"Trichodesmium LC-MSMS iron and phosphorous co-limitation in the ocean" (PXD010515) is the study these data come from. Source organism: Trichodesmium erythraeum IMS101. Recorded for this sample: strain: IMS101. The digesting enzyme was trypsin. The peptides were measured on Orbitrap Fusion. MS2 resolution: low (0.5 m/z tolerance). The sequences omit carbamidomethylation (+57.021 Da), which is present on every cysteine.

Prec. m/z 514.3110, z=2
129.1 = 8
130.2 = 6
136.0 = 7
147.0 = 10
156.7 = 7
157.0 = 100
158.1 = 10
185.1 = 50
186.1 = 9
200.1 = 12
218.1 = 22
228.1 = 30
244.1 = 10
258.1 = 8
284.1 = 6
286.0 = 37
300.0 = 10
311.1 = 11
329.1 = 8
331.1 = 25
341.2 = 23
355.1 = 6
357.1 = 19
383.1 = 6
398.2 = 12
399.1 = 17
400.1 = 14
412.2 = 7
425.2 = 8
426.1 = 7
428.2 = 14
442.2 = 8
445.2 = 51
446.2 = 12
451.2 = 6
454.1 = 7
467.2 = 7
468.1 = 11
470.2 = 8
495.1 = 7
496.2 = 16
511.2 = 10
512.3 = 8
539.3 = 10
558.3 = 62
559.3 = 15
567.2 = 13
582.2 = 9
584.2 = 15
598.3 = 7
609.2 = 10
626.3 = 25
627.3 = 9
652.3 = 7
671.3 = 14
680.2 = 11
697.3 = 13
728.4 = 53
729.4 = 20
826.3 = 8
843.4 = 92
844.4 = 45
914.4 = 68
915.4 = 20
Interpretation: LADGLLNIAK
Confidence in the match: near certain
Alternative assignments: n/a
Modifications: none; Chemical formula: C46H82N12O14; Calculated monoisotopic mass: 1026.6073 Da; Precursor mass error: +0.1 ppm; Protein match: Glutamate-1-semialdehyde 2,1-aminomutase (hemL, Q110Z9); Position in protein: 338-347; Organism: Trichodesmium erythraeum; Neutral mass: 1026.607 Da; Order not shown by the fragments: none
Peak identities:
129.1 y1-H2O
147.0 y1
157.0 a2
185.1 b2
200.1 y2-H2O
218.1 y2
300.0 b3
329.1 a4
331.1 y3
357.1 b4
428.2 y4-NH3
445.2 y4
446.2 y4+i
470.2 b5
558.3 y5
559.3 y5+i
671.3 y6
680.2 b7-NH3
697.3 b7
728.4 y7
729.4 y7+i
826.3 y8-NH3
843.4 y8
844.4 y8+i
914.4 y9
915.4 y9+i